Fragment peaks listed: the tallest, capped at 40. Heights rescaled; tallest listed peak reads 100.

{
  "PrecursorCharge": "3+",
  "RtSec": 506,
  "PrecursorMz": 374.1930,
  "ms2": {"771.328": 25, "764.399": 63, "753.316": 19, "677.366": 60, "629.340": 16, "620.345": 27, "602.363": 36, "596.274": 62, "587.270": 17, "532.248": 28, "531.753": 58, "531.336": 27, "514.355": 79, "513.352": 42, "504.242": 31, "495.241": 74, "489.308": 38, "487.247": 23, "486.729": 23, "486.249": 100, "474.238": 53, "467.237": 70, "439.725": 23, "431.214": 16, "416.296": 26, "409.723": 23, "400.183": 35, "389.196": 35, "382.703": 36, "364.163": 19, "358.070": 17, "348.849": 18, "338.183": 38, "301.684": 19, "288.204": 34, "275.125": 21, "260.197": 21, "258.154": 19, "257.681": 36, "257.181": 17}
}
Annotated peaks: y4 = 489.308; y5 +M = 620.345; y6 +G = 677.366; y7 +S = 764.399; y7²⁺ = 382.703; y8²⁺ +N = 439.725; y9²⁺ +E = 504.242; y8-NH3²⁺ = 431.214; y9-H2O²⁺ = 495.241; int. MDKV = 474.238
Candidate sequences:
1. IENSGMDKVK 99%
PTMs: none
Molecular formula: C46H81N13O17S
Calculated monoisotopic mass: 1119.5594 Da
Intensity explained: 30%
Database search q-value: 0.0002
From protein: DNA-directed RNA polymerase subunit beta' (rpoC, Q1D7U2)
Protein positions: 863-872
Protein's organism: Myxococcus xanthus
Precursor neutral mass: 1119.557 Da

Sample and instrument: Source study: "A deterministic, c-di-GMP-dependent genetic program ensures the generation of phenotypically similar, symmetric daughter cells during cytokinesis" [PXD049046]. In terms of species, the sample is from Myxococcus xanthus. Sample conditions: material: cells; treatment: biotin 100 µM and cephalexin 35 µg/ml; time: 4 h; medium: 1% CTT liquid medium; extract: streptavidin enrichment of biotinylated proteins, on-bead tryptic digest. Digested with trypsin. These are HCD spectra acquired on Orbitrap Exploris 480.